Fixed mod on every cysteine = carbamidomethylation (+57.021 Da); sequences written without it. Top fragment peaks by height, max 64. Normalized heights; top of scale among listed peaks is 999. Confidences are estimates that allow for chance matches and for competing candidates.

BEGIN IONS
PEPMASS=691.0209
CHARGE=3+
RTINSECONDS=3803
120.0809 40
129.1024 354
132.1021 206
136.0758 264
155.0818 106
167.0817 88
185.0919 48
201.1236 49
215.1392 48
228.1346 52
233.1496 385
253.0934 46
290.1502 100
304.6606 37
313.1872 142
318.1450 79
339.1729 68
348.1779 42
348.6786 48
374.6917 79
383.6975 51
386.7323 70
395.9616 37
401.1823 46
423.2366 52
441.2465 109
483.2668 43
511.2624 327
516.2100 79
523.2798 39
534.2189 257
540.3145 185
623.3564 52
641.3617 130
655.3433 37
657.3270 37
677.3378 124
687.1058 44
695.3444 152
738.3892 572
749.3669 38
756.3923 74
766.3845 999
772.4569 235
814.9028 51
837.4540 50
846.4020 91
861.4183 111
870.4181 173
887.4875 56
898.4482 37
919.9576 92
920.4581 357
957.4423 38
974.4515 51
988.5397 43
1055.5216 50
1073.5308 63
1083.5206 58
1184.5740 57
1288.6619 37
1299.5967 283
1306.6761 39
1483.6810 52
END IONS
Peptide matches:
* DRAPAPSAPGYTDPSKQVTL | almost certain
Mods: none; Share of listed intensity explained: 81%; Bond coverage: 12 of 19; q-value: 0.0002; Observed mass: 2070.041 Da; Order taken from the database: D1-A5, P9-G10, P14-S15, K16-Q17
Fragment annotation: 132.1021 (y1); 233.1496 (y2); 772.4569 (y7); 386.7323 (y7^2); 887.4875 (y8); 988.5397 (y9); 511.2624 (b5); 304.6606 (b6^2); 695.3444 (b7); 348.1779 (b7^2); 766.3845 (b8); 383.6975 (b8^2); 920.4581 (b10); 1083.5206 (b11); 1184.5740 (b12); 1299.5967 (b13); 1483.6810 (b15); 870.4181 (b17^2); 919.9576 (b18^2); 215.1392 (y2-H2O); 677.3378 (b7-H2O); 339.1729 (b7-H2O^2); 374.6917 (b8-H2O^2); 846.4020 (b9-NH3); 861.4183 (b17-H2O^2); 483.2668 (a5); 738.3892 (a8); 1055.5216 (a11); 155.0818 (internal PG); 167.0817 (internal PS-H2O); 185.0919 (internal PS); 201.1236 (internal VT); 228.1346 (internal QV); 313.1872 (internal PSK); 318.1450 (internal PGY); 441.2465 (internal PSKQ); 534.2189 (internal PGYTD); 540.3145 (internal PSKQV); 641.3617 (internal PSKQVT); 136.0758 (imm(Y))

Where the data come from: Sample source (organism): Trichoplusia ni. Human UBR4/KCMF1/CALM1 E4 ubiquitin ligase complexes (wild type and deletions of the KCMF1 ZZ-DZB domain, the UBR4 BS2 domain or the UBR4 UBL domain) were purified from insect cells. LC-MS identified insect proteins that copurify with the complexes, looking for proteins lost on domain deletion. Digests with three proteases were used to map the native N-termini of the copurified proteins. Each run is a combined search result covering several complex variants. Sample conditions: strain: High Five cells; material: purified recombinant human UBR4/KCMF1/CALM1 complex with copurified insect proteins; extract: HisTrap affinity and size-exclusion purification. Protein cleavage by Asp-N. Acquisition: HCD on Orbitrap Exploris 480.